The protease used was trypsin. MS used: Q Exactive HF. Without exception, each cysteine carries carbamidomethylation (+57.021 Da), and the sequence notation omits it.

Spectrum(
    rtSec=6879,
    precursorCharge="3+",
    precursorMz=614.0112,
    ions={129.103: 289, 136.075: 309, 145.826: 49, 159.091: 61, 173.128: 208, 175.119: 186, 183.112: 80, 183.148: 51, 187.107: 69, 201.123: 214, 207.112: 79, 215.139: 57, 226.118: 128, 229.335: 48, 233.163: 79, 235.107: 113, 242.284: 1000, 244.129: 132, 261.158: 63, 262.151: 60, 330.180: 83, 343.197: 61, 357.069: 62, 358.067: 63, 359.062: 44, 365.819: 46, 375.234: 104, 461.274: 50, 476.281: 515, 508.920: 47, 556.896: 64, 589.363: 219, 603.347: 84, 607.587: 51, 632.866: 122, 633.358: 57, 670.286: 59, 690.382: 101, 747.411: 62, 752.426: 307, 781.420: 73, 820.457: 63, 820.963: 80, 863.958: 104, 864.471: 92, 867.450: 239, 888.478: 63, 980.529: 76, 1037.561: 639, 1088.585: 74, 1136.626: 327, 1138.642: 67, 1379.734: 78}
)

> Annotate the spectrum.
- y1, 175.12
- y2, 262.15
- y3, 375.23
- y4, 476.28
- y5, 589.36
- y6, 752.43
- y7, 867.45
- y8, 980.53
- y9, 1037.56
- y10, 1136.63
- y11^2, 632.87
- y12, 1379.73
- y12^2, 690.38
- y14^2, 820.46
- y15^2, 863.96
- b2, 201.12
- b4, 461.27
- b10, 1088.59
- b2-H2O, 183.11
- b3-H2O, 330.18
- b14-NH3^2, 781.42
- a2, 173.13
- SF-CO internal, 207.11
- LT internal, 215.14
- FL-CO internal, 233.16
- SF internal, 235.11
- DK internal, 244.13
- FL internal, 261.16
- DKV internal, 343.20
- imm(Y), 136.08
- y14^2 iso1, 820.96

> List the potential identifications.
LSFLDKVGLDYLTLSR (99%)

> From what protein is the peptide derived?
UvrABC system protein A (uvrA, A0ABM5M1K5), residues 467 to 482.

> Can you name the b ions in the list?
b2, b4 and b10.